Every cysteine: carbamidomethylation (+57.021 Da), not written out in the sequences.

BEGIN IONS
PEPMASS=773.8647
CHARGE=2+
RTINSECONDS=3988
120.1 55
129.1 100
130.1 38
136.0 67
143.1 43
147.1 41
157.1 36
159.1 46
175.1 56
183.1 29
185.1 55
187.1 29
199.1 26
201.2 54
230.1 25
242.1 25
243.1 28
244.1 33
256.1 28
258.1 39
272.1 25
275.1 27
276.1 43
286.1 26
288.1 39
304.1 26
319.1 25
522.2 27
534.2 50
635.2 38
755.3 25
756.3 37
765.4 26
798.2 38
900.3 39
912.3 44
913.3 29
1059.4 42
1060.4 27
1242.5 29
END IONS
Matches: {"LASDTFNYTPFDR": "secure, 99%"}
Modified residues: none; Elemental formula: C70H99N17O23; Calculated mass: 1545.7100 Da; Error: +3.1 ppm; Share of listed intensity explained: 39%; Observed mass: 1545.715 Da
Fragment annotation: {"imm F": 120.1, "imm Y": 136.0, "a2 or y1-H2O": 157.1, "y1": 175.1, "b2": 185.1, "a3": 244.1, "b3": 272.1, "y4": 534.2, "y5 or b6": 635.2, "y6": 798.2, "y7": 912.3, "y7 isotope": 913.3, "y8": 1059.4, "y8 isotope": 1060.4}

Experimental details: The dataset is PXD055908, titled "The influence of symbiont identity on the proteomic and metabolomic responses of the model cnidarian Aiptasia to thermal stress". In terms of species, the sample is from Exaiptasia diaphana. Digestion: trypsin. Instrument: Orbitrap Fusion Lumos, HCD. Low-resolution MS/MS; allow 0.5 m/z on fragment masses.